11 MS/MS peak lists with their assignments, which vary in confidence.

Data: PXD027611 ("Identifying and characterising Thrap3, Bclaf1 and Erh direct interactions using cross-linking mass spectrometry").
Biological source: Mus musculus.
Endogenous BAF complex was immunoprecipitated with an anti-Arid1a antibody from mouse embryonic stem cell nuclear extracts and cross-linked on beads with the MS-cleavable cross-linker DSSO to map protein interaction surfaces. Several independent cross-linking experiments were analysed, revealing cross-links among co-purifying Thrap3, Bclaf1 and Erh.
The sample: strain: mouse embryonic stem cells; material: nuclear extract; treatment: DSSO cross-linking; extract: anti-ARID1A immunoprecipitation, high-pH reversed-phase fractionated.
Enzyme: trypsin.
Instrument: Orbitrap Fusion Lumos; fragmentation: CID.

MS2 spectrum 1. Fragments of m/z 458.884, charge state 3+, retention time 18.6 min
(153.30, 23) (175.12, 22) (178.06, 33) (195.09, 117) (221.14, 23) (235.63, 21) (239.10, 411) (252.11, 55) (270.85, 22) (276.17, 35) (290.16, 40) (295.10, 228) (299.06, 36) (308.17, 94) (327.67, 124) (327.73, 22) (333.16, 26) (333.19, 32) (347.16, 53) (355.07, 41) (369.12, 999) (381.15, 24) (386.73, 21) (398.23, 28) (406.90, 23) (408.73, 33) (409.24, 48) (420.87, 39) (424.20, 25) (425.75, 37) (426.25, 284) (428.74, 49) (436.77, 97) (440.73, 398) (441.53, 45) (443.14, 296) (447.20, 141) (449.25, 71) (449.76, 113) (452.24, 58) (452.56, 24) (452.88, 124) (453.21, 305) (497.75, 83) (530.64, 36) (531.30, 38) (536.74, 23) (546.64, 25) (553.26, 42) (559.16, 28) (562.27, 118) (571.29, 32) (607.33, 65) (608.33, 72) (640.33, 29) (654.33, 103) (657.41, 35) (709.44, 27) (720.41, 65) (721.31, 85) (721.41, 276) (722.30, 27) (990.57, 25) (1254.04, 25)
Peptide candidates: {"NHEGPWPSHGTR": "almost certain, 99%"}
Explained intensity: 21%
Marked peaks:
(153.30, 23)(?) (175.12, 22)(y1) (178.06, 33)(?) (195.09, 117)(?) (221.14, 23)(?) (235.63, 21)(y4(2+)) (239.10, 411)(?) (252.11, 55)(b2) (270.85, 22)(?) (276.17, 35)(y2) (290.16, 40)(?) (295.10, 228)(?) (299.06, 36)(?) (308.17, 94)(?) (327.67, 124)(y6(2+)) (327.73, 22)(?) (333.16, 26)(?) (333.19, 32)(y3) (347.16, 53)(?) (355.07, 41)(?) (369.12, 999)(?) (381.15, 24)(b3) (386.73, 21)(?) (398.23, 28)(?) (406.90, 23)(?) (408.73, 33)(?) (409.24, 48)(?) (420.87, 39)(y11(3+)) (424.20, 25)(?) (425.75, 37)(?) (426.25, 284)(?) (428.74, 49)(?) (436.77, 97)(?) (440.73, 398)(?) (441.53, 45)(?) (443.14, 296)(?) (447.20, 141)(?) (449.25, 71)(?) (449.76, 113)(?) (452.24, 58)(y4-18) (452.56, 24)(?) (452.88, 124)(p-18(3+)) (453.21, 305)(p-17(3+)) (497.75, 83)(y9(2+)) (530.64, 36)(?) (531.30, 38)(?) (536.74, 23)(?) (546.64, 25)(?) (553.26, 42)(y10-18(2+)) (559.16, 28)(?) (562.27, 118)(y10(2+)) (571.29, 32)(?) (607.33, 65)(?) (608.33, 72)(?) (640.33, 29)(?) (654.33, 103)(y6) (657.41, 35)(?) (709.44, 27)(?) (720.41, 65)(?) (721.31, 85)(b6) (721.41, 276)(?) (722.30, 27)(?) (990.57, 25)(?) (1254.04, 25)(?)

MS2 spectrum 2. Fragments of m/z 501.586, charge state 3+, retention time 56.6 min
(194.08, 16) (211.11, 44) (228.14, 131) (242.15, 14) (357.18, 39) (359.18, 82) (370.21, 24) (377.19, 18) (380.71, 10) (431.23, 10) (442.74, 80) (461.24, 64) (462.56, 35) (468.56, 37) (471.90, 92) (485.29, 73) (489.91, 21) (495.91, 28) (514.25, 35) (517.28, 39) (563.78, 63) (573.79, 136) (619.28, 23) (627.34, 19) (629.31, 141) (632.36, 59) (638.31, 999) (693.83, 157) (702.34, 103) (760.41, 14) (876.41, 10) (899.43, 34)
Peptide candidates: {"VQEFDSGLLHW[+15.9949]R": "more likely than not, 75%"}
Marked peaks:
(194.08, 16)(?) (211.11, 44)(b2-17) (228.14, 131)(b2) (242.15, 14)(?) (357.18, 39)(b3) (359.18, 82)(y2-18) (370.21, 24)(?) (377.19, 18)(y2) (380.71, 10)(?) (431.23, 10)(?) (442.74, 80)(y7(2+)) (461.24, 64)(?) (462.56, 35)(?) (468.56, 37)(y11(3+)) (471.90, 92)(?) (485.29, 73)(?) (489.91, 21)(?) (495.91, 28)(p-17(3+)) (514.25, 35)(y3) (517.28, 39)(?) (563.78, 63)(b10(2+)) (573.79, 136)(y9(2+)) (619.28, 23)(b5) (627.34, 19)(y4) (629.31, 141)(y10-18(2+)) (632.36, 59)(?) (638.31, 999)(y10(2+)) (693.83, 157)(y11-17(2+)) (702.34, 103)(y11(2+)) (760.41, 14)(?) (876.41, 10)(b8) (899.43, 34)(?)

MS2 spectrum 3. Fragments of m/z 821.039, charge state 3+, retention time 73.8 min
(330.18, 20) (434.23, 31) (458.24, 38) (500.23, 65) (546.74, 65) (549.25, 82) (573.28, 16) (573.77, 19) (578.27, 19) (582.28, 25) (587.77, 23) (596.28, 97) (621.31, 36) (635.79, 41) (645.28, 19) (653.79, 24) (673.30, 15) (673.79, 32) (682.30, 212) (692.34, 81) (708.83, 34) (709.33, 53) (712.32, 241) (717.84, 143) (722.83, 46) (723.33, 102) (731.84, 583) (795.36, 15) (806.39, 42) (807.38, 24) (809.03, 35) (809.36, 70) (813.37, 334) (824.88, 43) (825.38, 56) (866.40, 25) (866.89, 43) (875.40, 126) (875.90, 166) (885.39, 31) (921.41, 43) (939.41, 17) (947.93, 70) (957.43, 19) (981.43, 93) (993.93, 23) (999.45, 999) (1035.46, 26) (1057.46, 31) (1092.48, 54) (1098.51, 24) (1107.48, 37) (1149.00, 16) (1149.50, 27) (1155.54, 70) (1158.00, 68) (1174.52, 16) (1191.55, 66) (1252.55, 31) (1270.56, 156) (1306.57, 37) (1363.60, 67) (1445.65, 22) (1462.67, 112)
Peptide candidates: {"AFKQ[-17.0265]YANDNGVDGVWTYDDATK": "more likely than not, 65%"}
Marked peaks:
(330.18, 20)(b3-17) (434.23, 31)(y4) (458.24, 38)(b4) (500.23, 65)(y8(2+)) (546.74, 65)(b10(2+)) (549.25, 82)(y5) (573.28, 16)(?) (573.77, 19)(?) (578.27, 19)(y10(2+)) (582.28, 25)(?) (587.77, 23)(b11-17(2+)) (596.28, 97)(b11(2+)) (621.31, 36)(b5) (635.79, 41)(y11(2+)) (645.28, 19)(b12-17(2+)) (653.79, 24)(b12(2+)) (673.30, 15)(b13-18(2+)) (673.79, 32)(b13-17(2+)) (682.30, 212)(b13(2+)) (692.34, 81)(b6) (708.83, 34)(?) (709.33, 53)(?) (712.32, 241)(y6) (717.84, 143)(?) (722.83, 46)(b14-18(2+)) (723.33, 102)(b14-17(2+)) (731.84, 583)(b14(2+)) (795.36, 15)(y7-18) (806.39, 42)(b7) (807.38, 24)(?) (809.03, 35)(?) (809.36, 70)(?) (813.37, 334)(y7) (824.88, 43)(b15(2+)) (825.38, 56)(b15(2+) M+1) (866.40, 25)(b16-18(2+)) (866.89, 43)(b16-17(2+)) (875.40, 126)(b16(2+)) (875.90, 166)(b16(2+) M+1) (885.39, 31)(y16(2+)) (921.41, 43)(b8) (939.41, 17)(?) (947.93, 70)(b17-18(2+)) (957.43, 19)(?) (981.43, 93)(y8-18) (993.93, 23)(y18-17(2+)) (999.45, 999)(y8) (1035.46, 26)(b9) (1057.46, 31)(?) (1092.48, 54)(b10) (1098.51, 24)(y9) (1107.48, 37)(b20(2+)) (1149.00, 16)(b21-18(2+)) (1149.50, 27)(b21-17(2+)) (1155.54, 70)(y10) (1158.00, 68)(b21(2+)) (1174.52, 16)(b11-17) (1191.55, 66)(b11) (1252.55, 31)(y11-18) (1270.56, 156)(y11) (1306.57, 37)(b12) (1363.60, 67)(b13) (1445.65, 22)(b14-17) (1462.67, 112)(b14)

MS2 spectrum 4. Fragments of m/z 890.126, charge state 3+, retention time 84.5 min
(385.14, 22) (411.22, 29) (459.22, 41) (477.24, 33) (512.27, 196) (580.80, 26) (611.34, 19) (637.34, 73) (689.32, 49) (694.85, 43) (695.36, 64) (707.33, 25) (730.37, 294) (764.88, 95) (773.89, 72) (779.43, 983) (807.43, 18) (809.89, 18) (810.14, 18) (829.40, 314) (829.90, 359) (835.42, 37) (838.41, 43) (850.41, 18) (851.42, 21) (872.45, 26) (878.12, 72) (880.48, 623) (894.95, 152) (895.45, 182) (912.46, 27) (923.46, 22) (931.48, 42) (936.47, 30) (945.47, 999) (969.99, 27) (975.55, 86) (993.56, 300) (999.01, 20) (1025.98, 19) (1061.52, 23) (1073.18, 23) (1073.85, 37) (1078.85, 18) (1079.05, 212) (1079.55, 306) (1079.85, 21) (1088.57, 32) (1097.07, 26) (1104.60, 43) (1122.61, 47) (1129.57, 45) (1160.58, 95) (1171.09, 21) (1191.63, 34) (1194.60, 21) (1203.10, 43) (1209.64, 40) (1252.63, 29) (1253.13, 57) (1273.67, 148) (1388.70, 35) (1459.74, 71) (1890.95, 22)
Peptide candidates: {"T[+27.9949]FTVTEKPEVIDASELTPAVTTYK": "less likely, 25%", "TFT[+27.9949]VTEKPEVIDASELTPAVTTYK": "less likely, 25%", "[+27.9949]-TFTVTEKPEVIDASELTPAVTTYK": "less likely, 15%"}
The site of the modification is ambiguous.
Marked peaks (best match):
(385.14, 22)(?) (411.22, 29)(y3) (459.22, 41)(b4-18) (477.24, 33)(b4) (512.27, 196)(y4) (580.80, 26)(b10(2+)) (611.34, 19)(y5) (637.34, 73)(b11(2+)) (689.32, 49)(b6-18) (694.85, 43)(b12(2+)) (695.36, 64)(b12(2+) M+1) (707.33, 25)(b6) (730.37, 294)(b13(2+)) (764.88, 95)(b14-18(2+)) (773.89, 72)(b14(2+)) (779.43, 983)(y7) (807.43, 18)(a7) (809.89, 18)(?) (810.14, 18)(?) (829.40, 314)(b15-18(2+)) (829.90, 359)(b15-18(2+) M+1) (835.42, 37)(b7) (838.41, 43)(b15(2+)) (850.41, 18)(?) (851.42, 21)(?) (872.45, 26)(?) (878.12, 72)(?) (880.48, 623)(y8) (894.95, 152)(b16(2+)) (895.45, 182)(b16(2+) M+1) (912.46, 27)(?) (923.46, 22)(?) (931.48, 42)(?) (936.47, 30)(b17-18(2+)) (945.47, 999)(b17(2+)) (969.99, 27)(?) (975.55, 86)(y9-18) (993.56, 300)(y9) (999.01, 20)(?) (1025.98, 19)(?) (1061.52, 23)(b9) (1073.18, 23)(?) (1073.85, 37)(?) (1078.85, 18)(?) (1079.05, 212)(b20(2+)) (1079.55, 306)(b20(2+) M+1) (1079.85, 21)(?) (1088.57, 32)(?) (1097.07, 26)(?) (1104.60, 43)(y10-18) (1122.61, 47)(y10) (1129.57, 45)(b21(2+)) (1160.58, 95)(b10) (1171.09, 21)(b22-18(2+)) (1191.63, 34)(y11-18) (1194.60, 21)(?) (1203.10, 43)(?) (1209.64, 40)(y11) (1252.63, 29)(b23-18(2+)) (1253.13, 57)(b23-17(2+)) (1273.67, 148)(b11) (1388.70, 35)(b12) (1459.74, 71)(b13) (1890.95, 22)(?)

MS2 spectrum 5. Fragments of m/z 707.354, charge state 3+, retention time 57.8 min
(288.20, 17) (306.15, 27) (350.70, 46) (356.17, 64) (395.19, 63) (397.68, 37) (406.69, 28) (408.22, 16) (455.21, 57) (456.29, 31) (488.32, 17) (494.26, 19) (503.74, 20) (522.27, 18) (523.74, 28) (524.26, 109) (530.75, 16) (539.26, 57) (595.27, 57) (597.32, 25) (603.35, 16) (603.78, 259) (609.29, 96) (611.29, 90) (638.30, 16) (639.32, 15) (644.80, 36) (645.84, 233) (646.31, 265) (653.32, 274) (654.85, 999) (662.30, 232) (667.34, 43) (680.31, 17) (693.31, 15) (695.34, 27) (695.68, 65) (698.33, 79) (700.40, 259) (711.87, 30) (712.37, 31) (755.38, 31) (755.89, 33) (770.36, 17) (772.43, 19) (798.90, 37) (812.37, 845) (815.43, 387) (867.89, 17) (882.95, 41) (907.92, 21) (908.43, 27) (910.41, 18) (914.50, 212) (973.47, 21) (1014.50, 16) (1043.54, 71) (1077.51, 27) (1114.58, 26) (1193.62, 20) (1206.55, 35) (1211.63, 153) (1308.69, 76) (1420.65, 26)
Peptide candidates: {"[+27.9949]-RGNPASSNPPAEVDPDTVLR": "about even, 60%"}
Marked peaks:
(288.20, 17)(y2) (306.15, 27)(b6(2+)) (350.70, 46)(y6(2+)) (356.17, 64)(b3) (395.19, 63)(PPAE internal) (397.68, 37)(b8-18(2+)) (406.69, 28)(b8(2+)) (408.22, 16)(y7(2+)) (455.21, 57)(b9(2+)) (456.29, 31)(?) (488.32, 17)(y4) (494.26, 19)(PPAEV internal) (503.74, 20)(b10(2+)) (522.27, 18)(y9(2+)) (523.74, 28)(?) (524.26, 109)(b5) (530.75, 16)(b11-17(2+)) (539.26, 57)(b11(2+)) (595.27, 57)(b12-17(2+)) (597.32, 25)(y11-18(2+)) (603.35, 16)(y5) (603.78, 259)(b12(2+)) (609.29, 96)(PPAEVD internal) (611.29, 90)(b6) (638.30, 16)(?) (639.32, 15)(?) (644.80, 36)(b13-17(2+)) (645.84, 233)(y12-18(2+)) (646.31, 265)(?) (653.32, 274)(b13(2+)) (654.85, 999)(y12(2+)) (662.30, 232)(?) (667.34, 43)(?) (680.31, 17)(b7-18) (693.31, 15)(?) (695.34, 27)(?) (695.68, 65)(?) (698.33, 79)(b7) (700.40, 259)(y6) (711.87, 30)(y13(2+)) (712.37, 31)(y13(2+) M+1) (755.38, 31)(y14(2+)) (755.89, 33)(y14(2+) M+1) (770.36, 17)(?) (772.43, 19)(?) (798.90, 37)(y15(2+)) (812.37, 845)(b8) (815.43, 387)(y7) (867.89, 17)(?) (882.95, 41)(y17(2+)) (907.92, 21)(b18-18(2+)) (908.43, 27)(b18-18(2+) M+1) (910.41, 18)(?) (914.50, 212)(y8) (973.47, 21)(b19(2+)) (1014.50, 16)(?) (1043.54, 71)(y9) (1077.51, 27)(b11) (1114.58, 26)(y10) (1193.62, 20)(y11-18) (1206.55, 35)(b12) (1211.63, 153)(y11) (1308.69, 76)(y12) (1420.65, 26)(b14)

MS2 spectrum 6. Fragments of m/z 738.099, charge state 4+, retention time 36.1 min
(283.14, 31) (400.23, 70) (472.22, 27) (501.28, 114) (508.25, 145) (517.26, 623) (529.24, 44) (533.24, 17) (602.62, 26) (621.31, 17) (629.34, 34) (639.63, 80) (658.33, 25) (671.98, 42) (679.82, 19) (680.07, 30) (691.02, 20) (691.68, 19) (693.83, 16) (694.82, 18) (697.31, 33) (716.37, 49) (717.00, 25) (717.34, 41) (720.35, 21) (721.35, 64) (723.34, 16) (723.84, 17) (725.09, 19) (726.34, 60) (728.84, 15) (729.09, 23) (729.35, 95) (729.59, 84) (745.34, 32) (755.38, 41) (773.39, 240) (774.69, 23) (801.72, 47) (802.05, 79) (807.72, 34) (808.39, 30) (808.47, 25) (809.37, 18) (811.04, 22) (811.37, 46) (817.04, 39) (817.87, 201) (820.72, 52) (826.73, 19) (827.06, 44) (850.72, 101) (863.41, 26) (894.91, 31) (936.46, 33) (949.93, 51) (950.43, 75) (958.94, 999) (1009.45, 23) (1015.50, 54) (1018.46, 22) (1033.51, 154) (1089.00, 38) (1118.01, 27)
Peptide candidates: {"SQQQGPPSGPQQGHGYPGQPYGSQTPQR": "highly likely, 90%"}
Explained intensity: 69%
Marked peaks:
(283.14, 31)(QGP internal) (400.23, 70)(y3) (472.22, 27)(b4) (501.28, 114)(y4) (508.25, 145)(y9-18(2+)) (517.26, 623)(y9(2+)) (529.24, 44)(b5) (533.24, 17)(PYGSQ internal) (602.62, 26)(?) (621.31, 17)(?) (629.34, 34)(y5) (639.63, 80)(?) (658.33, 25)(y12(2+)) (671.98, 42)(?) (679.82, 19)(?) (680.07, 30)(?) (691.02, 20)(?) (691.68, 19)(?) (693.83, 16)(?) (694.82, 18)(?) (697.31, 33)(?) (716.37, 49)(y6) (717.00, 25)(?) (717.34, 41)(?) (720.35, 21)(?) (721.35, 64)(?) (723.34, 16)(?) (723.84, 17)(?) (725.09, 19)(?) (726.34, 60)(?) (728.84, 15)(?) (729.09, 23)(?) (729.35, 95)(?) (729.59, 84)(?) (745.34, 32)(?) (755.38, 41)(y7-18) (773.39, 240)(y7) (774.69, 23)(?) (801.72, 47)(?) (802.05, 79)(?) (807.72, 34)(y23(3+)) (808.39, 30)(?) (808.47, 25)(?) (809.37, 18)(?) (811.04, 22)(?) (811.37, 46)(?) (817.04, 39)(?) (817.87, 201)(b16(2+)) (820.72, 52)(?) (826.73, 19)(y24(3+)) (827.06, 44)(y24(3+) M+1) (850.72, 101)(?) (863.41, 26)(?) (894.91, 31)(b18(2+)) (936.46, 33)(y8) (949.93, 51)(b19-18(2+)) (950.43, 75)(b19-17(2+)) (958.94, 999)(b19(2+)) (1009.45, 23)(?) (1015.50, 54)(y9-18) (1018.46, 22)(?) (1033.51, 154)(y9) (1089.00, 38)(b21(2+)) (1118.01, 27)(?)

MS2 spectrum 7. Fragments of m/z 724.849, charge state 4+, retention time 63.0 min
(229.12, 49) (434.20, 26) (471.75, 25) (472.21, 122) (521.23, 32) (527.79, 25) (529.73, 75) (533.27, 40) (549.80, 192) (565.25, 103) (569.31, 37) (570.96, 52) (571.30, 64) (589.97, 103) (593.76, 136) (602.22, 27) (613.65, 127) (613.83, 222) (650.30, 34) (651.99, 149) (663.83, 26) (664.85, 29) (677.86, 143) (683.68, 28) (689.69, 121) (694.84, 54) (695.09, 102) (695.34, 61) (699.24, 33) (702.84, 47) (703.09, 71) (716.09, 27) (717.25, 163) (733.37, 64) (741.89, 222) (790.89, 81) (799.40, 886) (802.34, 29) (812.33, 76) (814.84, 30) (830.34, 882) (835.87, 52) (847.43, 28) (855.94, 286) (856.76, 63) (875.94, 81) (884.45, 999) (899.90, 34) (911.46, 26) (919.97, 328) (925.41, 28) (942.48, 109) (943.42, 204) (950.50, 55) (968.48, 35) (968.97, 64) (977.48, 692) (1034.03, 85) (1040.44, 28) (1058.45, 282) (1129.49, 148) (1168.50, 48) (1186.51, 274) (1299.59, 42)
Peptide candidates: {"[+27.9949]-YHSADDILDAGLDQQQRPQYIHER": "more likely than not, 80%"}
Marked peaks:
(229.12, 49)(DI internal) (434.20, 26)(?) (471.75, 25)(y7(2+)) (472.21, 122)(b8(2+)) (521.23, 32)(?) (527.79, 25)(?) (529.73, 75)(b9(2+)) (533.27, 40)(y12(3+)) (549.80, 192)(y8(2+)) (565.25, 103)(b10(2+)) (569.31, 37)(?) (570.96, 52)(y13(3+)) (571.30, 64)(y13(3+) M+1) (589.97, 103)(y14(3+)) (593.76, 136)(b11(2+)) (602.22, 27)(b5) (613.65, 127)(y15(3+)) (613.83, 222)(y9(2+)) (650.30, 34)(b12(2+)) (651.99, 149)(y16(3+)) (663.83, 26)(?) (664.85, 29)(?) (677.86, 143)(y10(2+)) (683.68, 28)(?) (689.69, 121)(y17(3+)) (694.84, 54)(?) (695.09, 102)(?) (695.34, 61)(?) (699.24, 33)(b6-18) (702.84, 47)(?) (703.09, 71)(?) (716.09, 27)(?) (717.25, 163)(b6) (733.37, 64)(y11-17(2+)) (741.89, 222)(y11(2+)) (790.89, 81)(y12-17(2+)) (799.40, 886)(y12(2+)) (802.34, 29)(a7) (812.33, 76)(b7-18) (814.84, 30)(?) (830.34, 882)(b7) (835.87, 52)(b15(2+)) (847.43, 28)(y13-17(2+)) (855.94, 286)(y13(2+)) (856.76, 63)(y22(3+)) (875.94, 81)(y14-17(2+)) (884.45, 999)(y14(2+)) (899.90, 34)(b16(2+)) (911.46, 26)(y15-17(2+)) (919.97, 328)(y15(2+)) (925.41, 28)(b8-18) (942.48, 109)(y7) (943.42, 204)(b8) (950.50, 55)(?) (968.48, 35)(y16-18(2+)) (968.97, 64)(y16-17(2+)) (977.48, 692)(y16(2+)) (1034.03, 85)(y17(2+)) (1040.44, 28)(b9-18) (1058.45, 282)(b9) (1129.49, 148)(b10) (1168.50, 48)(b11-18) (1186.51, 274)(b11) (1299.59, 42)(b12)

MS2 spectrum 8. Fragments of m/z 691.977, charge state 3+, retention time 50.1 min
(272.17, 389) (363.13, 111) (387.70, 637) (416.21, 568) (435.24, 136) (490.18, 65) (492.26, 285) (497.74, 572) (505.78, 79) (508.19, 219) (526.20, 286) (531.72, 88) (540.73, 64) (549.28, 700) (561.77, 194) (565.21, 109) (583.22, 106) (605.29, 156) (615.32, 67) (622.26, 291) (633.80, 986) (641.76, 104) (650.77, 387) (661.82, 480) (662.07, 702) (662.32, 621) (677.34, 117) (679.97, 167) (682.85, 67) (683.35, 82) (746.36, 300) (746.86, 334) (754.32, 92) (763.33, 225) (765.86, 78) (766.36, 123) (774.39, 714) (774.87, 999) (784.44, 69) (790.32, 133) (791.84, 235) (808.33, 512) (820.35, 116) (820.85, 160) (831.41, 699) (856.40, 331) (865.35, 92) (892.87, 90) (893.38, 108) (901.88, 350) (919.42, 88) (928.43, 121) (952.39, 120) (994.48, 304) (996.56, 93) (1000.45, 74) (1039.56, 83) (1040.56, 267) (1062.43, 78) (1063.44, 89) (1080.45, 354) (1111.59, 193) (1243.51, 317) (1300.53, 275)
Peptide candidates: {"SMGSYGPQGSQYGPQGGYPR": "almost certain, 99%"}
Explained intensity: 68%
Marked peaks:
(272.17, 389)(y2) (363.13, 111)(b4) (387.70, 637)(y7(2+)) (416.21, 568)(y8(2+)) (435.24, 136)(y3) (490.18, 65)(?) (492.26, 285)(y4) (497.74, 572)(y9(2+)) (505.78, 79)(?) (508.19, 219)(b5-18) (526.20, 286)(b5) (531.72, 88)(?) (540.73, 64)(?) (549.28, 700)(y5) (561.77, 194)(y10(2+)) (565.21, 109)(b6-18) (583.22, 106)(b6) (605.29, 156)(y11(2+)) (615.32, 67)(?) (622.26, 291)(?) (633.80, 986)(y12(2+)) (641.76, 104)(?) (650.77, 387)(?) (661.82, 480)(?) (662.07, 702)(?) (662.32, 621)(?) (677.34, 117)(y6) (679.97, 167)(?) (682.85, 67)(?) (683.35, 82)(?) (746.36, 300)(y14(2+)) (746.86, 334)(y14(2+) M+1) (754.32, 92)(?) (763.33, 225)(?) (765.86, 78)(y15-18(2+)) (766.36, 123)(y15-17(2+)) (774.39, 714)(y7) (774.87, 999)(y15(2+)) (784.44, 69)(?) (790.32, 133)(b8-18) (791.84, 235)(?) (808.33, 512)(b8) (820.35, 116)(?) (820.85, 160)(?) (831.41, 699)(y8) (856.40, 331)(y16(2+)) (865.35, 92)(b9) (892.87, 90)(?) (893.38, 108)(?) (901.88, 350)(?) (919.42, 88)(y18-18(2+)) (928.43, 121)(y18(2+)) (952.39, 120)(b10) (994.48, 304)(y9) (996.56, 93)(?) (1000.45, 74)(?) (1039.56, 83)(?) (1040.56, 267)(?) (1062.43, 78)(b11-18) (1063.44, 89)(b11-18 M+1) (1080.45, 354)(b11) (1111.59, 193)(?) (1243.51, 317)(b12) (1300.53, 275)(b13)

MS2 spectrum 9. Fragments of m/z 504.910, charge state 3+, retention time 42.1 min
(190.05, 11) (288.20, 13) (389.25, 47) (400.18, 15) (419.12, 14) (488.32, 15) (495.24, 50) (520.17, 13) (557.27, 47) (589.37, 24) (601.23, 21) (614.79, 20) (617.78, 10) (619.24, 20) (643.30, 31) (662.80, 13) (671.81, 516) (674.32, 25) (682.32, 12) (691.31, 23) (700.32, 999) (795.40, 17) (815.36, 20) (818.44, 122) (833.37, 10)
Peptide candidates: {"IGGGDTTEHIQTHF": "highly likely, 85%", "LGGGDTTEHIQTHF": "less likely, 5%"}
The I/L forms fit the peaks equally well.
Explained intensity: 80%
Marked peaks (best match):
(190.05, 11)(?) (288.20, 13)(?) (389.25, 47)(?) (400.18, 15)(b5) (419.12, 14)(?) (488.32, 15)(?) (495.24, 50)(?) (520.17, 13)(?) (557.27, 47)(y9(2+)) (589.37, 24)(?) (601.23, 21)(?) (614.79, 20)(y10(2+)) (617.78, 10)(?) (619.24, 20)(?) (643.30, 31)(y11(2+)) (662.80, 13)(y12-18(2+)) (671.81, 516)(y12(2+)) (674.32, 25)(b13(2+)) (682.32, 12)(?) (691.31, 23)(y13-18(2+)) (700.32, 999)(y13(2+)) (795.40, 17)(?) (815.36, 20)(?) (818.44, 122)(?) (833.37, 10)(?)

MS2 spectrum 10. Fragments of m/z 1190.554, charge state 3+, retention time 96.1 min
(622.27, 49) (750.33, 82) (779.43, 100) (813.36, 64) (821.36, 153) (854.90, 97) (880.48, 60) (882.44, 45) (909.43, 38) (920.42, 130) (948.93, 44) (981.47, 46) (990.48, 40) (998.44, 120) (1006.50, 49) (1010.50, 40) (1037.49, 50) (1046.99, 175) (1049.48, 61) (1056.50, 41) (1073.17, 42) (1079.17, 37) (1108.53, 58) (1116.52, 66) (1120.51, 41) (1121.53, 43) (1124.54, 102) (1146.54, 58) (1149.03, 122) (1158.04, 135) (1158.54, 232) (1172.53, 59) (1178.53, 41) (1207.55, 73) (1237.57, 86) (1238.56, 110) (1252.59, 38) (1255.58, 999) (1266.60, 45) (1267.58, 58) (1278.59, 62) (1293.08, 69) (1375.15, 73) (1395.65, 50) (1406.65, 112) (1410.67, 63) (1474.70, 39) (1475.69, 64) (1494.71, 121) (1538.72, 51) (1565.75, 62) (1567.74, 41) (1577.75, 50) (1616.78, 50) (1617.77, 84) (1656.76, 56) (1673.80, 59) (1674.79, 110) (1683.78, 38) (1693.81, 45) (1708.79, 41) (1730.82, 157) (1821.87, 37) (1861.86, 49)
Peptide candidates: {"VSAPPGSSAQQNMPPQMMGGPIQASAEVAQQGTMW": "almost certain, 99%"}
Explained intensity: 45%
Marked peaks:
(622.27, 49)(y5) (750.33, 82)(y6) (779.43, 100)(?) (813.36, 64)(?) (821.36, 153)(y7) (854.90, 97)(?) (880.48, 60)(?) (882.44, 45)(b10) (909.43, 38)(?) (920.42, 130)(?) (948.93, 44)(?) (981.47, 46)(?) (990.48, 40)(?) (998.44, 120)(?) (1006.50, 49)(?) (1010.50, 40)(b11) (1037.49, 50)(?) (1046.99, 175)(?) (1049.48, 61)(y9) (1056.50, 41)(?) (1073.17, 42)(?) (1079.17, 37)(?) (1108.53, 58)(?) (1116.52, 66)(?) (1120.51, 41)(y10) (1121.53, 43)(?) (1124.54, 102)(b12) (1146.54, 58)(?) (1149.03, 122)(?) (1158.04, 135)(?) (1158.54, 232)(?) (1172.53, 59)(?) (1178.53, 41)(?) (1207.55, 73)(y11) (1237.57, 86)(b13-18) (1238.56, 110)(b13-18 M+1) (1252.59, 38)(?) (1255.58, 999)(b13) (1266.60, 45)(?) (1267.58, 58)(?) (1278.59, 62)(y12) (1293.08, 69)(?) (1375.15, 73)(?) (1395.65, 50)(?) (1406.65, 112)(y13) (1410.67, 63)(?) (1474.70, 39)(?) (1475.69, 64)(?) (1494.71, 121)(?) (1538.72, 51)(?) (1565.75, 62)(?) (1567.74, 41)(?) (1577.75, 50)(b16) (1616.78, 50)(y15) (1617.77, 84)(y15 M+1) (1656.76, 56)(?) (1673.80, 59)(y16) (1674.79, 110)(?) (1683.78, 38)(?) (1693.81, 45)(?) (1708.79, 41)(b17) (1730.82, 157)(y17) (1821.87, 37)(?) (1861.86, 49)(y18)

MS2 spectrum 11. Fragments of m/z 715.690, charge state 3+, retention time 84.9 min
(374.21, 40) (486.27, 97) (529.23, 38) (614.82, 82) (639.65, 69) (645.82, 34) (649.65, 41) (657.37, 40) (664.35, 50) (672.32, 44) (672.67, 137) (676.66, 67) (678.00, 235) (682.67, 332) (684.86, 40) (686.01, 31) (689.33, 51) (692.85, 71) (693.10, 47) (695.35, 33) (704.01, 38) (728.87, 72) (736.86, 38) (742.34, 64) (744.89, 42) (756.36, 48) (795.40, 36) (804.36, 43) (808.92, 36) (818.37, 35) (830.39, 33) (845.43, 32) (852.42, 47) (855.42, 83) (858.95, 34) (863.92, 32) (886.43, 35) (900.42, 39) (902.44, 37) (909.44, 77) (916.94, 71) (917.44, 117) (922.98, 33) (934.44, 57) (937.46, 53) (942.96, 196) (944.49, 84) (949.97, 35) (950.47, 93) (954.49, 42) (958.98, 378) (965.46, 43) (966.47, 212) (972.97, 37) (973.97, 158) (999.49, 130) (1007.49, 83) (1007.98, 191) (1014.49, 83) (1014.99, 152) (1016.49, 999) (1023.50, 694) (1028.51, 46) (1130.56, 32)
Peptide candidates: no reliable match